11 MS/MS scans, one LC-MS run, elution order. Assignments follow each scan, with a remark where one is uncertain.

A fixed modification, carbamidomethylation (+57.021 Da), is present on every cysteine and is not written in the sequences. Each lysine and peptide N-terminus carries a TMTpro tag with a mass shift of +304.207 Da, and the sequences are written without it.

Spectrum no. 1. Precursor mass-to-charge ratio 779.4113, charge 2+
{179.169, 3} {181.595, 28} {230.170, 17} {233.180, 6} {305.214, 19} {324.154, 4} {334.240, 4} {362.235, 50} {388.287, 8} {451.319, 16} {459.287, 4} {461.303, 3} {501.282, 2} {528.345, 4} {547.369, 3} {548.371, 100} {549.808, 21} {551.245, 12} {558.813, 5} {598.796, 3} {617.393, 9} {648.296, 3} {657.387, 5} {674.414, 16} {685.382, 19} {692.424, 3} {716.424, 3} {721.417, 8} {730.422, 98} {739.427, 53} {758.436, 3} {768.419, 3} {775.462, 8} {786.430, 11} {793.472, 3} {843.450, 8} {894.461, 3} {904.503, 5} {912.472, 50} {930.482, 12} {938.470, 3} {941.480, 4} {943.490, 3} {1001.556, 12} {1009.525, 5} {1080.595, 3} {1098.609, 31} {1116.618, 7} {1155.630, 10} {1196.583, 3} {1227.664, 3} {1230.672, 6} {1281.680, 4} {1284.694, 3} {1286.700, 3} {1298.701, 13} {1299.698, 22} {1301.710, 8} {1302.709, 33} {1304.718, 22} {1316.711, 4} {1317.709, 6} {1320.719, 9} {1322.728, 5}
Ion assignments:
ion	m/z
intact tag	305.214
PPE internal	324.154
a1	334.240
b1	362.235
y1	451.319
b2	459.287
y7-H3PO4(2+)	501.282
a3	528.345
y2	548.371
y8-H3PO4(2+)	549.808
y8(2+)	598.796
y3-H3PO4	617.393
a4	657.387
y4-H3PO4	674.414
b4	685.382
precursor-H3PO4(2+)	730.422
a5	758.436
b5-H2O	768.419
y5-H3PO4	775.462
b5	786.430
b6	843.450
y6-H3PO4	904.503
b7-H3PO4	912.472
y7-H3PO4	1001.556
b8-H3PO4	1009.525
y8-H3PO4	1098.609
y8	1196.583
Leading candidate: GPPETGS(ph)PK (0.99)
Elemental formula: C53[13C]14H111N12[15N]4O23P; Calculated monoisotopic mass: 1556.8097 Da

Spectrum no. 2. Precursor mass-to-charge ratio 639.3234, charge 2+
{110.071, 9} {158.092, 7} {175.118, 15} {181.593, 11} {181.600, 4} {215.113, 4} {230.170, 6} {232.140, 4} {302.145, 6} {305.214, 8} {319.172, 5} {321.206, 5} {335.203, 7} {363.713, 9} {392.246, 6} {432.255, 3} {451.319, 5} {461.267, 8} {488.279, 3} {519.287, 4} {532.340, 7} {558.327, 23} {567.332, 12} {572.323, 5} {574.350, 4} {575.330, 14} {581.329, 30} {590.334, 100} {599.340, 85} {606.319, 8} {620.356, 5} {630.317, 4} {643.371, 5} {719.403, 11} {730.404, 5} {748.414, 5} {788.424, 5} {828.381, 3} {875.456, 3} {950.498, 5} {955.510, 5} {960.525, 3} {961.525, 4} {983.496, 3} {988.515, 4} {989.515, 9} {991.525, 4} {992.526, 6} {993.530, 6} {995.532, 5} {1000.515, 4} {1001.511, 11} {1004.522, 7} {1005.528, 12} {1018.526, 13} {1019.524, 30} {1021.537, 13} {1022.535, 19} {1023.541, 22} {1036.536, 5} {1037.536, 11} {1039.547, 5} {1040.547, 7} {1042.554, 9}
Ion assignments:
ion	m/z
y1-NH3	158.092
y1	175.118
y2-NH3	215.113
y2	232.140
y3-NH3	302.145
intact tag	305.214
y3	319.172
b1	392.246
y4	432.255
b2-H3PO4	461.267
y5	519.287
b3-H3PO4	574.350
precursor-H3PO4(2+)	590.334
y6	606.319
precursor-H2O(2+)	630.317
y7	719.403
b5-H3PO4	748.414
y8-H3PO4	788.424
b5-H2O	828.381
Leading candidate: SS(ph)ISSISGR (0.99)
Elemental formula: C43[13C]7H90N13[15N]2O21P; Calculated monoisotopic mass: 1276.6349 Da

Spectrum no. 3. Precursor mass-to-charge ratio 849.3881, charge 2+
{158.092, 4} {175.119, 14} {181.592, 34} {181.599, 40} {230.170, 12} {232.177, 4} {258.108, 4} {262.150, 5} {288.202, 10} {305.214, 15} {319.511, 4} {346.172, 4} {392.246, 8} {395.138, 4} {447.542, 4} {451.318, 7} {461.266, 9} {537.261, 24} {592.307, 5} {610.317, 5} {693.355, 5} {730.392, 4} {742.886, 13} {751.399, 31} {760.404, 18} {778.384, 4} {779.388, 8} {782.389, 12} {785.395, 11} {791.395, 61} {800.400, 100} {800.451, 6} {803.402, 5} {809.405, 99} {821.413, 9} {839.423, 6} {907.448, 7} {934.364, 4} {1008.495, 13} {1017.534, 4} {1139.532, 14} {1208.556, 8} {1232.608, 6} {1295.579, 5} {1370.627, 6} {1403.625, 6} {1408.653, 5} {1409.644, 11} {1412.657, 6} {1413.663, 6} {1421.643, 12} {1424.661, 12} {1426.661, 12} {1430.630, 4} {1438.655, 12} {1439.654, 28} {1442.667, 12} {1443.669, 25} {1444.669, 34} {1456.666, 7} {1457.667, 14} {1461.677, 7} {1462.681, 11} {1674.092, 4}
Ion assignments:
ion	m/z
y1-NH3	158.092
y1	175.119
y2	262.150
intact tag	305.214
y3-NH3	346.172
b1	392.246
b2-H3PO4	461.266
y5	537.261
b3-H3PO4	592.307
b4-H3PO4	693.355
y7	779.388
precursor-H3PO4(2+)	800.400
b5-H3PO4	821.413
y8	907.448
y9	1008.495
y10	1139.532
y11-H3PO4	1208.556
Leading candidate: SS(ph)MTQLESSTSR (0.98)
Elemental formula: C58[13C]7H114N17[15N]2O29PS; Calculated monoisotopic mass: 1696.7664 Da

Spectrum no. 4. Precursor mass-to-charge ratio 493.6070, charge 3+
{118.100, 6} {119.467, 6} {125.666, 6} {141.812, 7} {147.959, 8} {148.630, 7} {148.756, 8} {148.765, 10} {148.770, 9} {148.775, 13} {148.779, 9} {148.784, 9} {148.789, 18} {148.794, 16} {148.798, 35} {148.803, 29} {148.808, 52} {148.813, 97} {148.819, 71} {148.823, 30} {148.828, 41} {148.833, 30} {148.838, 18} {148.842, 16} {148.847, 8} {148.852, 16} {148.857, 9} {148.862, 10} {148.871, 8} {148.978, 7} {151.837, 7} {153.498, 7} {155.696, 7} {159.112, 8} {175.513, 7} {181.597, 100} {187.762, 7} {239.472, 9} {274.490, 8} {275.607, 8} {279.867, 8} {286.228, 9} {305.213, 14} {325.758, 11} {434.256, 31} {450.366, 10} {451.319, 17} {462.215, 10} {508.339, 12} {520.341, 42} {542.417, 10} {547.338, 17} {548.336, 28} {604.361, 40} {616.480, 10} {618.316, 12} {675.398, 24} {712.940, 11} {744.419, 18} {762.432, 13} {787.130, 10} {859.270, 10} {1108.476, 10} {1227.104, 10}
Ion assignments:
ion	m/z
intact tag	305.213
b1	434.256
y1	451.319
y2-H3PO4	520.341
b2	547.338
b3	604.361
y2	618.316
b4	675.398
b5-H2O	744.419
b5	762.432
Leading candidate: ELGASVS(ph)K (0.99)
Elemental formula: C49[13C]14H110N11[15N]4O22P; Calculated monoisotopic mass: 1477.8039 Da

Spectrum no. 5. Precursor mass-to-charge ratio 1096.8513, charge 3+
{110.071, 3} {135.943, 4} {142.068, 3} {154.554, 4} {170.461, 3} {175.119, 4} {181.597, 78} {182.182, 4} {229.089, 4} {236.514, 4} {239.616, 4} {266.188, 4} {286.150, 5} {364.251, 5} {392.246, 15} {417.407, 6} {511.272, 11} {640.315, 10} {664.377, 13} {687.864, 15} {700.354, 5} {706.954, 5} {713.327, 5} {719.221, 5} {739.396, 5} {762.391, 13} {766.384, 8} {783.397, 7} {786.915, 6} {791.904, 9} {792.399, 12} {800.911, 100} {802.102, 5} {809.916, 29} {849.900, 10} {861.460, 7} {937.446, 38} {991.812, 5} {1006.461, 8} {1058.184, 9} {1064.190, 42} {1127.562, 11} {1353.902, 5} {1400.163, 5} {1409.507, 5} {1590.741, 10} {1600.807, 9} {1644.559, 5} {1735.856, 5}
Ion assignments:
ion	m/z
imm H	110.071
y1	175.119
y2-NH3	286.150
a1	364.251
b1	392.246
y4	511.272
y5	640.315
y12-H3PO4(2+)	687.864
b5	762.391
y14-H3PO4(2+)	800.911
y14(2+)	849.900
b6	861.460
y8	937.446
y9-H3PO4	1006.461
precursor-H3PO4(3+)	1064.190
b19-H3PO4(2+)	1127.562
y26-H3PO4(2+)	1400.163
b13	1590.741
y14-H3PO4	1600.807
Leading candidate: SPASDVQQETGADPEVRLS(ph)PAEEAHQR (0.90)
Elemental formula: C127[13C]7H216N39[15N]2O53P; Calculated monoisotopic mass: 3287.5380 Da

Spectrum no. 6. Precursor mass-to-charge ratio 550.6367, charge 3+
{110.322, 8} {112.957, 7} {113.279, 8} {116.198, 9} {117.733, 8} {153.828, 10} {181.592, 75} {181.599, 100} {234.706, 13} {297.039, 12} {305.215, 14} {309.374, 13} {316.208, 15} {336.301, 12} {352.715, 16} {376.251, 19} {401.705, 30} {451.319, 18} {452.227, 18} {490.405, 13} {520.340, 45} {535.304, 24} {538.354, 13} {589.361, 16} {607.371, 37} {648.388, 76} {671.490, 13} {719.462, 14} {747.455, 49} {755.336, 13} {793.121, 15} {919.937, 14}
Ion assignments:
ion	m/z
intact tag	305.215
y4-H3PO4(2+)	352.715
y4(2+)	401.705
y1	451.319
y5(2+)	452.227
y2-H3PO4	520.340
b2	535.304
y3-H3PO4	607.371
b3	648.388
a4	719.462
b4	747.455
Leading candidate: ETLVTPSS(ph)K (0.50) / ETLVTPS(ph)SK (0.50)
Too few site-determining ions to place the modification firmly.

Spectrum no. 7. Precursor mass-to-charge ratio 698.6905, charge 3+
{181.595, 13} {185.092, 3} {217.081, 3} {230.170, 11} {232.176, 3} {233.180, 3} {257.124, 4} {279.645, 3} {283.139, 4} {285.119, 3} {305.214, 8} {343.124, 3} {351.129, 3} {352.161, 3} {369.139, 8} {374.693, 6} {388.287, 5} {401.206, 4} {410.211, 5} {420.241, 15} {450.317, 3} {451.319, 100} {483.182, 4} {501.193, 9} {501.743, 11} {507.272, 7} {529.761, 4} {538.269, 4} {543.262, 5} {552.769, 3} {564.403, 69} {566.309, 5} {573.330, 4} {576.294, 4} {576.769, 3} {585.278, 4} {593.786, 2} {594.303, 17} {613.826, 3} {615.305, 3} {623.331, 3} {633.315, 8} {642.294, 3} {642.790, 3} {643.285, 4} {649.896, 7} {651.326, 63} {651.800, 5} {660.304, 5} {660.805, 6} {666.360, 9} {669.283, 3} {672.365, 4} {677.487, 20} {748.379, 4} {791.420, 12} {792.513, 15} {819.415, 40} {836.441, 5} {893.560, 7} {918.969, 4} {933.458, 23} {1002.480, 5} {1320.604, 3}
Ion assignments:
ion	m/z
TD internal	217.081
PAN internal	283.139
intact tag	305.214
b1	420.241
y1	451.319
b2	507.272
y2	564.403
a3	566.309
b3-H2O	576.294
b3	594.303
a4	623.331
b4-H2O	633.315
b4	651.326
y3	677.487
b5	748.379
a6	791.420
y4	792.513
b6	819.415
y5	893.560
b7	933.458
b8-H3PO4	1002.480
Leading candidate: DSSGPANS(ph)TTDLLK (0.95)
Elemental formula: C73[13C]14H147N18[15N]4O34P; Calculated monoisotopic mass: 2093.0539 Da

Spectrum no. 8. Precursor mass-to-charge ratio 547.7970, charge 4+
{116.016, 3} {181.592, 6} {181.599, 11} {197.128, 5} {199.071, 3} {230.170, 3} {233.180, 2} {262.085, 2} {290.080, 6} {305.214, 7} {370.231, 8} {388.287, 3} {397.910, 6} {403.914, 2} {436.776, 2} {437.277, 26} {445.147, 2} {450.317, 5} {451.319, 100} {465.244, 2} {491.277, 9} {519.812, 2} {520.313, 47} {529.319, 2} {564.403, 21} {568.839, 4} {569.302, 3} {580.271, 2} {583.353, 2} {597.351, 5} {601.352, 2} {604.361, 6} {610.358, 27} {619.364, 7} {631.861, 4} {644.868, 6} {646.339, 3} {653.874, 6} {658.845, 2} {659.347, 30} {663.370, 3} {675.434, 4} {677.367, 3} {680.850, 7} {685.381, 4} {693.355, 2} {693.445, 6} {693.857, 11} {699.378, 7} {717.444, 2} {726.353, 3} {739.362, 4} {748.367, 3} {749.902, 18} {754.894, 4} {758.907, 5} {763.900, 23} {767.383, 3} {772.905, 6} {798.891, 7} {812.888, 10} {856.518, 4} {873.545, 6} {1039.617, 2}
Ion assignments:
ion	m/z
TC internal	262.085
CE internal	290.080
intact tag	305.214
b5(2+)	437.277
y1	451.319
b2	491.277
b7-H3PO4(2+)	520.313
y2	564.403
b8-H3PO4(2+)	568.839
b7(2+)	569.302
b3	604.361
b9-H3PO4(2+)	619.364
b9-H2O(2+)	659.347
y3-H2O	675.434
y3	693.445
b10-H3PO4(2+)	699.378
b4	717.444
b10-H2O(2+)	739.362
b10(2+)	748.367
b11-H3PO4(2+)	763.900
b11(2+)	812.888
b5-NH3	856.518
b5	873.545
b7-H3PO4	1039.617
Leading candidate: GELLRPS(ph)PTCEIK (0.99)
Elemental formula: C80[13C]14H161N20[15N]4O30PS; Calculated monoisotopic mass: 2187.1620 Da

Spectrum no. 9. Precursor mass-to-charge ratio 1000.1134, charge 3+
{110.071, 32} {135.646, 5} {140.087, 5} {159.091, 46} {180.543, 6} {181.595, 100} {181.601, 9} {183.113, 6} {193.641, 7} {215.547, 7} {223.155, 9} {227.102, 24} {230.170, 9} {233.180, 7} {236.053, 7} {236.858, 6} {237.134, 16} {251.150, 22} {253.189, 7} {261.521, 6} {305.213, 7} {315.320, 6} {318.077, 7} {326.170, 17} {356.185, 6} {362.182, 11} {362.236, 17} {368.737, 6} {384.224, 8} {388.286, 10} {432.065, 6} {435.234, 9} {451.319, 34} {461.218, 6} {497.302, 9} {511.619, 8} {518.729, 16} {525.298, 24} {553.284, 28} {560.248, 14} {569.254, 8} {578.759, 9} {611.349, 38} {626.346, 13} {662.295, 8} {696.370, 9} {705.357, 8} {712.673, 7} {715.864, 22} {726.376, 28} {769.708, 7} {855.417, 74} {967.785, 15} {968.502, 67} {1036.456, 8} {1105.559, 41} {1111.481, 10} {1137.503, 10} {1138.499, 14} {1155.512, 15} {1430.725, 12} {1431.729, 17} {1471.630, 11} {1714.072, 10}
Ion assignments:
ion	m/z
imm H	110.071
imm W	159.091
HL-CO internal	223.155
EP internal	227.102
VH internal	237.134
HL internal	251.150
intact tag	305.213
PEV internal	326.170
b1	362.236
y1	451.319
a2	497.302
b2	525.298
y6(2+)	553.284
y2	611.349
b3	626.346
PEVHLE internal	705.357
y9(2+)	715.864
y3	726.376
y4	855.417
y5	968.502
y6	1105.559
b8-H3PO4	1155.512
y9	1430.725
y9 13C	1431.729
Leading candidate: GYTS(ph)EDDTWEPEVHLEDCK (0.70) / GYTSEDDT(ph)WEPEVHLEDCK (0.25)
Too few site-determining ions to place the modification firmly.

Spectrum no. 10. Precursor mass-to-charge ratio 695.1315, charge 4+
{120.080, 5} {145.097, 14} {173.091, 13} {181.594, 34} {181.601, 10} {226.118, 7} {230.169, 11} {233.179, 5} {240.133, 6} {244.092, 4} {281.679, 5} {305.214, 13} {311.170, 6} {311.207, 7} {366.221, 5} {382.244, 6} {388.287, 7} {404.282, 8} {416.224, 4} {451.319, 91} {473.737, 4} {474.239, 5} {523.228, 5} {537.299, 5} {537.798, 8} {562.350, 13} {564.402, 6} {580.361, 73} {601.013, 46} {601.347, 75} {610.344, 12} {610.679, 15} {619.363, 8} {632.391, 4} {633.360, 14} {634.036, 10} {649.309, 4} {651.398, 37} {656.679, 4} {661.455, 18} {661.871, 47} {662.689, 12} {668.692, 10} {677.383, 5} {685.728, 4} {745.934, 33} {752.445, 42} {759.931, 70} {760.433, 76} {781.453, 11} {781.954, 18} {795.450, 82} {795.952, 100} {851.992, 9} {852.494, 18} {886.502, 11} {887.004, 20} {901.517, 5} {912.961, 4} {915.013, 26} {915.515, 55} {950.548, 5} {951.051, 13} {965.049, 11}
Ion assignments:
ion	m/z
TA-CO internal	145.097
TA internal	173.091
y2-H2O(2+)	281.679
intact tag	305.214
b1	404.282
y1	451.319
y2-H2O	562.350
y2	580.361
b3	632.391
b9(2+)	633.360
y3	651.398
b10(2+)	661.871
y4	752.445
b12(2+)	759.931
b12(2+) 13C	760.433
b13(2+)	795.450
b13(2+) 13C	795.952
b14(2+)	851.992
b15-H3PO4(2+)	886.502
b15-H3PO4(2+) 13C	887.004
b16-H3PO4(2+)	915.013
b16-H3PO4(2+) 13C	915.515
Leading candidate: VLDRPGPPEGPVAIS(ph)GVTAEK (0.99)
Elemental formula: C108[13C]14H204N27[15N]4O39P; Calculated monoisotopic mass: 2776.5021 Da

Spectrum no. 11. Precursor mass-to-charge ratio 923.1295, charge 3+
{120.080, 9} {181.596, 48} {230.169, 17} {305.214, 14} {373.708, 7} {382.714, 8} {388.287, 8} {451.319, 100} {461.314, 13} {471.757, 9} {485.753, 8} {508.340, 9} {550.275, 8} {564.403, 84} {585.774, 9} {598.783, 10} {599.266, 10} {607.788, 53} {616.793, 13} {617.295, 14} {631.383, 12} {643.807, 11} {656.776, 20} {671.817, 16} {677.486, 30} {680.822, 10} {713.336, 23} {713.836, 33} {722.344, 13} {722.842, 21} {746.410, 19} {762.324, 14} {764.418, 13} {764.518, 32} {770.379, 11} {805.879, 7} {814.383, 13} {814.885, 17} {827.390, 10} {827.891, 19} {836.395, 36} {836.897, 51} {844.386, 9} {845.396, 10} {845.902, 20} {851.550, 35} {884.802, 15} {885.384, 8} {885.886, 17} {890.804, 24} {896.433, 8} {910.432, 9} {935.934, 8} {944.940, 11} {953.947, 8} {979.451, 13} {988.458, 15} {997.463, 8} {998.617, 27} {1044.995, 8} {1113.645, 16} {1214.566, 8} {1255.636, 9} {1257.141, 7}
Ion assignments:
ion	m/z
imm F	120.080
intact tag	305.214
b4-H3PO4(2+)	373.708
y1	451.319
b1	461.314
b6-H3PO4(2+)	485.753
b7-H3PO4(2+)	550.275
y2	564.403
b7(2+)	599.266
b8-H3PO4(2+)	607.788
b3-H3PO4	631.383
b8(2+)	656.776
b10-H3PO4(2+)	671.817
y3	677.486
b11-H3PO4(2+)	722.344
b11-H3PO4(2+) 13C	722.842
b4-H3PO4	746.410
b11-H2O(2+)	762.324
y4	764.518
b13-H3PO4(2+)	836.395
b13-H3PO4(2+) 13C	836.897
b4	844.386
y5	851.550
b13(2+)	885.384
y6	998.617
y7	1113.645
b8-H3PO4	1214.566
Leading candidate: RTS(ph)DSHEDAGTLDFSSLLK (0.45) / RTSDS(ph)HEDAGTLDFSSLLK (0.25) / RT(ph)SDSHEDAGTLDFSSLLK (0.25)
Too few site-determining ions to place the modification firmly.

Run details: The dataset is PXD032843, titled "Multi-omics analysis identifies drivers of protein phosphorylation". The sample was obtained from Mus musculus. Sample conditions: strain: Collaborative Cross strains (mixed in multiplex); material: heart; treatment: fasted 6 hours; extract: Fe-NTA phosphopeptide enrichment; multiplexed samples: male and female mice of 58 Collaborative Cross strains plus pooled reference. The peptides come from proteins digested with trypsin. Peptide fragmentation: HCD.